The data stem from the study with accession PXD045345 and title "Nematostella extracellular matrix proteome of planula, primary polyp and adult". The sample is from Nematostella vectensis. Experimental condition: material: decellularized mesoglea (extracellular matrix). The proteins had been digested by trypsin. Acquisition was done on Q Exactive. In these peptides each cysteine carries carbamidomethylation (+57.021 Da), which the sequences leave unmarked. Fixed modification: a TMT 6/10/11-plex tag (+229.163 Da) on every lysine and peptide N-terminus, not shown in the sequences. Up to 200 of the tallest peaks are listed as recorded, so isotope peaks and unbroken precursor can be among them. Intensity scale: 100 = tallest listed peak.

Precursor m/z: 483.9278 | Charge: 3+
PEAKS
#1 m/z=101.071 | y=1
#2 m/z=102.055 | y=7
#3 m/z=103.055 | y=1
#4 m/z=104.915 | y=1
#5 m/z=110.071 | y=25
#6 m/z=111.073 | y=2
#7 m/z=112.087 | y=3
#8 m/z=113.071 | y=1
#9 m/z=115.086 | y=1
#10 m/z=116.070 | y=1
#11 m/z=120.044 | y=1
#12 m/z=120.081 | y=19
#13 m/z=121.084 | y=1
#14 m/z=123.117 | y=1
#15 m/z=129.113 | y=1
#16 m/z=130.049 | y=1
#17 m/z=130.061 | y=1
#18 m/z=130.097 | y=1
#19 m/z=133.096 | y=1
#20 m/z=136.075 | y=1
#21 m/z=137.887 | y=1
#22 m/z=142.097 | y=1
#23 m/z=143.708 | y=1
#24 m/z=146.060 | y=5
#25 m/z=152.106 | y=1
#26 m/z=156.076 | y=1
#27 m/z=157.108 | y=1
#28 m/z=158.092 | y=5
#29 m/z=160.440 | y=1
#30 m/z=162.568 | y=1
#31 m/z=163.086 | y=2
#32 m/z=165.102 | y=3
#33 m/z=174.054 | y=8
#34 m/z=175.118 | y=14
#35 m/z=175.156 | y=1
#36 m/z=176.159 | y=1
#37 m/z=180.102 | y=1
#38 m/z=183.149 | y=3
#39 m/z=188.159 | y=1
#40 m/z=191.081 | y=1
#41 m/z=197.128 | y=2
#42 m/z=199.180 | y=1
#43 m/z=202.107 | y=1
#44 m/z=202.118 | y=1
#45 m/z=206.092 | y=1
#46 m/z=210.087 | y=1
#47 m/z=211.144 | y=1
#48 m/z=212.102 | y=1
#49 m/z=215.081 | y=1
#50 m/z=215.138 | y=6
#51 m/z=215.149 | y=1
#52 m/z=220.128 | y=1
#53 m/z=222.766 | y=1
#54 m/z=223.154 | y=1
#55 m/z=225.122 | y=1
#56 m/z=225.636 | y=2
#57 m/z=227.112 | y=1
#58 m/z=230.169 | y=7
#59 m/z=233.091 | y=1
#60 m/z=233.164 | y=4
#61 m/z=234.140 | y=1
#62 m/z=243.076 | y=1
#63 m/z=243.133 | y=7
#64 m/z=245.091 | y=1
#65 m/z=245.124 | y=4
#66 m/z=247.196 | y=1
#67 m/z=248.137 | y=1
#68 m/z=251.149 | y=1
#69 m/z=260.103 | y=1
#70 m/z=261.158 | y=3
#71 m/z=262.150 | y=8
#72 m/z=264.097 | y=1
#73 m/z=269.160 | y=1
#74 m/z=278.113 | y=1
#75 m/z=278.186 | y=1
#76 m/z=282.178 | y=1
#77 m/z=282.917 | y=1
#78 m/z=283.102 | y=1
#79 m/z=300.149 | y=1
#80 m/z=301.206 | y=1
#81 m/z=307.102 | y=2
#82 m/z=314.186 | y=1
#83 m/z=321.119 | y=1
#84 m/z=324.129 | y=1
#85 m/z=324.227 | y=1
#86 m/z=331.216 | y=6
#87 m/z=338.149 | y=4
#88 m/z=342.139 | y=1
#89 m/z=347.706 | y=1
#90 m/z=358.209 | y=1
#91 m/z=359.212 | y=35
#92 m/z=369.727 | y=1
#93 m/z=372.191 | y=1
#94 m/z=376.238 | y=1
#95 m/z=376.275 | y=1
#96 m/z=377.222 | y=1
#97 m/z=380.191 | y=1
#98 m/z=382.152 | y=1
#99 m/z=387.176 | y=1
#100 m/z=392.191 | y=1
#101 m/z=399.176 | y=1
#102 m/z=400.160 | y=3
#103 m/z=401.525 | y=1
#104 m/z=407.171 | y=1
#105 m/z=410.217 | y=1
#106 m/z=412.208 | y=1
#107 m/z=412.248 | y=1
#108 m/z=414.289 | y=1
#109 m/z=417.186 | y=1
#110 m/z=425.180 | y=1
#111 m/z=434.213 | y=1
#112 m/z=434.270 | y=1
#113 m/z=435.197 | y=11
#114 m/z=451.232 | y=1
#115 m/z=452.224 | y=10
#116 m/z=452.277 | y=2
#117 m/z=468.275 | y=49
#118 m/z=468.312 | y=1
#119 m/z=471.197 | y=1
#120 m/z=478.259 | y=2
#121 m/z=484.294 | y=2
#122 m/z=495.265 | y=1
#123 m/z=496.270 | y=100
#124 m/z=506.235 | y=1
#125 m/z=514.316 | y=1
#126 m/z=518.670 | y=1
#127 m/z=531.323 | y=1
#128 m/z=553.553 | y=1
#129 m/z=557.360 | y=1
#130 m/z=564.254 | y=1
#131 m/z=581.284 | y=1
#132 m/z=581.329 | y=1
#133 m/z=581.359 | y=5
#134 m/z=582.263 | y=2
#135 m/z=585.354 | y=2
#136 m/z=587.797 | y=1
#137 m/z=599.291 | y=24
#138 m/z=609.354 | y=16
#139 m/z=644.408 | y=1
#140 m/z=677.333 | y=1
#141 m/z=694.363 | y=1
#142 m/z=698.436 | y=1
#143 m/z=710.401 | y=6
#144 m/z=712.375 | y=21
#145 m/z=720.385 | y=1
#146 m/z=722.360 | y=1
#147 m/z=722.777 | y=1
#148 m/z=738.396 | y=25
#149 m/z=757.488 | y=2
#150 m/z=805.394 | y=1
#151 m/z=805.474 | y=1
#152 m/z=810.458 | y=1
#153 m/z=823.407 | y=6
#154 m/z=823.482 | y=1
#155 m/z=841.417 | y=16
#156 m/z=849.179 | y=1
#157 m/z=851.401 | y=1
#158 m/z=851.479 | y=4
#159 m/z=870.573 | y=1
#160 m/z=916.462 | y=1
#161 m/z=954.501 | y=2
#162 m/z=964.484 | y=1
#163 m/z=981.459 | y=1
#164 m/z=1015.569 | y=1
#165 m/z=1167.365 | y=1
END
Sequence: EHLELFW[Trp->Kynurenin]SR
Probability: 0.90
Also possible: none found
Modified residues: oxidation to kynurenine on W7
Elemental formula: C64[13C]4H101N16[15N]O18
Theoretical neutral mass: 1448.7615 Da
Explained intensity: 84%
Bond coverage: 8 of 8
From protein: Clathrin heavy chain (NEMVEDRAFT_v1g163153, A7RVC0)
Position in protein: 1335-1343
Neutral mass: 1448.762 Da
Residues whose order the peaks leave open: none
Labelled peaks:
mz,ion
102.055,immonium E
110.071,immonium H
111.073,immonium H M+1
112.087,immonium R-NH3
120.081,immonium F
121.084,immonium F M+1
129.113,immonium R
157.108,y1-H2O
158.092,y1-NH3
175.118,y1
215.138,int(LE-CO)
223.154,int(HL-CO)
225.122,int(LE-H2O)
230.169,whole tag
233.164,int(LF-CO)
243.133,int(LE)
245.124,y2-NH3
251.149,int(HL)
260.103,int(W[Trp->Kynurenin]S-H2O)
261.158,int(LF)
262.150,y2
278.113,int(W[Trp->Kynurenin]S)
300.149,y4(2+)
331.216,a1
338.149,int(FW[Trp->Kynurenin])
359.212,b1
380.191,int(HLE)
407.171,int(FW[Trp->Kynurenin]S-H2O)
412.208,y6-H2O(2+)
425.180,int(FW[Trp->Kynurenin]S)
434.213,y3-H2O
435.197,y3-NH3
451.232,int(LFW[Trp->Kynurenin])
452.224,y3
468.275,a2
496.270,b2
581.284,y4-H2O
581.359,a3
582.263,y4-NH3
599.291,y4
609.354,b3
694.363,y5-H2O
710.401,a4
712.375,y5
720.385,b4-H2O
738.396,b4
823.407,y6-H2O
823.482,a5
841.417,y6
851.479,b5
954.501,y7